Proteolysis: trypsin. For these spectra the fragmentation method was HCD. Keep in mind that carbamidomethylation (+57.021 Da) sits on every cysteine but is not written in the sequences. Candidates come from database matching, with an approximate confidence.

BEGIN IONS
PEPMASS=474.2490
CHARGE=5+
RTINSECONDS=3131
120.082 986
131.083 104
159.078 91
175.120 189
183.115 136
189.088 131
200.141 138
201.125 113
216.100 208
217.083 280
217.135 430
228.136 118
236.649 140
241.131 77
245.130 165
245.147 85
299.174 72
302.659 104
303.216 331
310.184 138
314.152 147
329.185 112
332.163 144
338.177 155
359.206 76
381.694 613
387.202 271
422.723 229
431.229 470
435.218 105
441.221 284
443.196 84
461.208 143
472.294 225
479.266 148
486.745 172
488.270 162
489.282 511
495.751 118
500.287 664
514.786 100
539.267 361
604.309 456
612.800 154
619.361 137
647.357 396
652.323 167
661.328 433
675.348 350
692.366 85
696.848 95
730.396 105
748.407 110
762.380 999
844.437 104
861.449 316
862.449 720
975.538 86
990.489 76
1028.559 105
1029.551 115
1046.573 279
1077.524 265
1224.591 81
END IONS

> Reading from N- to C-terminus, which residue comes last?
Arginine, symbol R.

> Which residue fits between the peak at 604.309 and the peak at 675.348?
Spacing 71.039 -> alanine (A), residue mass 71.037.

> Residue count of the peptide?
21 amino acid residues.

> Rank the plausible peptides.
TREIFTNLAPFSEVSADGEKR
P(correct): 99%

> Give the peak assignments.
{"y1": 175.120, "y2": 303.216, "y4": 489.282, "y4++": 245.147, "y5": 604.309, "y5++": 302.659, "y6": 675.348, "y6++": 338.177, "y7": 762.380, "y7++": 381.694, "y8": 861.449, "y8++": 431.229, "y9": 990.489, "y9++": 495.751, "y10": 1077.524, "y10++": 539.267, "y11": 1224.591, "y11++": 612.800, "y12++": 661.328, "y12+++": 441.221, "y13++": 696.848, "b3": 387.202, "b4": 500.287, "b5": 647.357, "b6": 748.407, "b7": 862.449, "b8": 975.538, "b8++": 488.270, "b9": 1046.573, "y9-H2O++": 486.745, "y12-H2O++": 652.323, "b2-NH3": 241.131, "b6-H2O": 730.396, "b7-H2O": 844.437, "b7-H2O++": 422.723, "b8-H2O++": 479.266, "b9-H2O": 1028.559, "b9-NH3": 1029.551, "b9-H2O++": 514.786, "a3": 359.206, "a4": 472.294, "a5": 619.361, "internal SA-CO": 131.083, "internal SA": 159.078, "internal SE-CO": 189.088, "internal NL-CO": 200.141, "internal TN": 216.100, "internal SE": 217.083, "internal PF-CO": 217.135, "internal NL": 228.136, "internal PF": 245.130, "internal NLA": 299.174, "internal PFS-H2O": 314.152, "internal TNL": 329.185, "internal PFS": 332.163, "internal PFSE": 461.208, "imm(F)": 120.082}

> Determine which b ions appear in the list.
b3, b4, b5, b6, b7, b8 and b9.

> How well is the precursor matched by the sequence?
m/z calculated: 474.2446. Resulting error: +9.3 ppm.

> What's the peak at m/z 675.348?
The peak at m/z 675.348 belongs to y6, i.e. the last 6 residues (ADGEKR), charge 1+.

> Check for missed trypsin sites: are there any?
The peptide has 2, after R2 and K20.